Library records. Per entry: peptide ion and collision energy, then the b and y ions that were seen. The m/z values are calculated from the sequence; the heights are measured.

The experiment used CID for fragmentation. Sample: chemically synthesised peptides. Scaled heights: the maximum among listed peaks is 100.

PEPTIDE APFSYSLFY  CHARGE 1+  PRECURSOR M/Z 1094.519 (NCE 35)
> 329.150:1 "y2"
> 403.198:2 "b4"
> 529.266:2 "y4"
> 566.261:13 "b5"
> 653.293:9 "b6"
> 692.329:4 "y5"
> 766.377:63 "b7"
> 779.361:4 "y6"
> 913.445:100 "b8"
> 926.429:5 "y7"
> 1023.482:8 "y8"

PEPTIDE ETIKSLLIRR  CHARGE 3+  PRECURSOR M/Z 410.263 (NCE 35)
> 379.256:75 "y6^2"
> 443.303:100 "y7^2"
> 499.845:100 "y8^2"

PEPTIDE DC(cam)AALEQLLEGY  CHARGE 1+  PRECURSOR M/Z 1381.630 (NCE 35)
> 531.223:2 "b5"
> 660.266:5 "b6"
> 722.372:6 "y6"
> 788.324:8 "b7"
> 851.415:2 "y7"
> 901.408:38 "b8"
> 964.499:2 "y8"
> 1014.492:51 "b9"
> 1035.536:2 "y9"
> 1106.573:1 "y10"
> 1143.535:100 "b10"
> 1200.557:43 "b11"

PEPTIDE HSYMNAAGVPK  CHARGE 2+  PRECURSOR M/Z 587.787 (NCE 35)
> 225.098:33 "b2"
> 236.150:2 "y5^2"
> 244.166:70 "y2"
> 271.668:2 "y6^2"
> 317.126:3 "b5^2"
> 328.690:2 "y7^2"
> 343.234:5 "y3"
> 352.645:2 "b6^2"
> 388.162:12 "b3"
> 394.210:7 "y8^2"
> 400.255:11 "y4"
> 466.208:9 "b9^2"
> 471.293:7 "y5"
> 514.735:16 "b10^2"
> 519.202:10 "b4"
> 542.330:16 "y6"
> 633.245:8 "b5"
> 656.373:11 "y7"
> 704.282:14 "b6"
> 775.319:8 "b7"
> 787.413:18 "y8"
> 832.341:15 "b8"
> 931.409:100 "b9"
> 950.476:59 "y9"
> 1028.462:11 "b10"
> 1037.508:47 "y10"

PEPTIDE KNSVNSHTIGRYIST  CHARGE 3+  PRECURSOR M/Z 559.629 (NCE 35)
> 207.098:2 "y2"
> 243.145:2 "b2"
> 330.177:2 "b3"
> 384.193:12 "b7^2"
> 405.229:2 "y7^2"
> 429.246:4 "b4"
> 434.717:13 "b8^2"
> 455.753:4 "y8^2"
> 483.245:4 "y4"
> 491.259:33 "b9^2"
> 519.770:27 "b10^2"
> 524.283:17 "y9^2"
> 543.289:17 "b5"
> 567.799:4 "y10^2"
> 597.821:4 "b11^2"
> 624.820:6 "y11^2"
> 630.321:8 "b6"
> 639.346:6 "y5"
> 674.354:8 "y12^2"
> 679.352:8 "b12^2"
> 696.367:33 "y6"
> 717.870:23 "y13^2"
> 735.894:17 "b13^2"
> 767.379:29 "b7"
> 774.892:100 "y14^2"
> 779.410:40 "b14^2"
> 809.452:25 "y7"
> 910.499:21 "y8"

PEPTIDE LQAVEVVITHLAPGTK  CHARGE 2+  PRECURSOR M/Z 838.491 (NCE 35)
> 242.150:3 "b2"
> 248.160:2 "y2"
> 305.182:2 "y3"
> 313.187:8 "b3"
> 402.235:59 "y4"
> 412.255:4 "b4"
> 469.277:2 "y9^2"
> 473.272:17 "y5"
> 518.811:3 "y10^2"
> 541.298:6 "b5"
> 545.816:3 "b10^2"
> 568.345:6 "y11^2"
> 586.356:11 "y6"
> 602.358:4 "b11^2"
> 632.867:3 "y12^2"
> 637.877:3 "b12^2"
> 640.366:11 "b6"
> 682.401:12 "y13^2"
> 686.403:3 "b13^2"
> 714.914:2 "b14^2"
> 717.919:21 "y14^2"
> 723.415:25 "y7"
> 739.435:15 "b7"
> 765.438:14 "b15^2"
> 781.949:15 "y15^2"
> 824.462:36 "y8"
> 852.519:6 "b8"
> 937.547:48 "y9"
> 953.567:3 "b9"
> 1036.615:41 "y10"
> 1090.625:8 "b10"
> 1135.683:28 "y11"
> 1203.710:23 "b11"
> 1264.726:28 "y12"
> 1274.747:100 "b12"
> 1363.794:7 "y13"
> 1371.799:2 "b13"
> 1428.821:4 "b14"
> 1434.832:16 "y14"
> 1529.869:8 "b15"

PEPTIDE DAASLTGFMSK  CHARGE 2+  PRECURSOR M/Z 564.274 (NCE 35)
> 187.071:19 "b2"
> 234.145:19 "y2"
> 258.108:21 "b3"
> 345.140:21 "b4"
> 365.185:21 "y3"
> 458.225:33 "b5"
> 471.242:29 "y9^2"
> 506.760:5 "y10^2"
> 512.254:14 "y4"
> 569.275:7 "y5"
> 616.294:7 "b7"
> 670.323:100 "y6"
> 763.362:12 "b8"
> 783.407:45 "y7"
> 870.439:71 "y8"
> 894.403:14 "b9"
> 941.476:31 "y9"
> 981.435:12 "b10"